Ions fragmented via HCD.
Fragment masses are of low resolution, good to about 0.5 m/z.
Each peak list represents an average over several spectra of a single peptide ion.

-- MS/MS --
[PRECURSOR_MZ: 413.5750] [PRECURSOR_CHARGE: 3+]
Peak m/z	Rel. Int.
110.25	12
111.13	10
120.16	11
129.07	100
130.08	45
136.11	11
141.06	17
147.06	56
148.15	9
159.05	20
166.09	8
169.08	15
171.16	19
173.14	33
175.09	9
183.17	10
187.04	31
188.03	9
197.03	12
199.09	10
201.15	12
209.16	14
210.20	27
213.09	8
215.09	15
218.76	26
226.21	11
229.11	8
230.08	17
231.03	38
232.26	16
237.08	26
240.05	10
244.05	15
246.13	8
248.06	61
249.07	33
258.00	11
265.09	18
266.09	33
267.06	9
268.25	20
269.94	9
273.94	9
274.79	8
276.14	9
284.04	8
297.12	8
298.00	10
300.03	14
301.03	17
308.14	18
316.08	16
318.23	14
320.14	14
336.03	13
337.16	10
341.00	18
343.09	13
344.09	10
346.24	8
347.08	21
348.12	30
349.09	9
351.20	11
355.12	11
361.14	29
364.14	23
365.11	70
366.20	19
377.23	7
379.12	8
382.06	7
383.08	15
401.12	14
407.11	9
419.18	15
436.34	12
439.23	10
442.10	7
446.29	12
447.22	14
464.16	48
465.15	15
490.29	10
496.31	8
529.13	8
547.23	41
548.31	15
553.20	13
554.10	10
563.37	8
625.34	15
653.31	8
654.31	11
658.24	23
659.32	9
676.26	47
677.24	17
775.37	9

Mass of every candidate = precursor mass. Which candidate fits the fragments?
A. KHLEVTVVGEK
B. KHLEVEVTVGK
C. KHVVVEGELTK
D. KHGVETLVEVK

C fits best. b and y ions that find a matching peak: 7 for A, 5 for B, 17 for C and 7 for D.

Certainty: 99%
Annotated peaks: [(129.07, "y1-H2O"), (365.11, "b3"), (248.06, "y2"), (147.06, "y1"), (464.16, "b4"), (676.26, "y6"), (547.23, "y5"), (266.09, "b2"), (348.12, "b3-NH3"), (361.14, "y3"), (366.20, "b3+i"), (677.24, "y6+i"), (230.08, "y2-H2O"), (548.31, "y5+i"), (465.15, "b4+i"), (447.22, "b4-NH3"), (490.29, "y4"), (775.37, "y7"), (563.37, "b5"), (496.31, "b9^2"), (379.12, "y7-H2O^2")]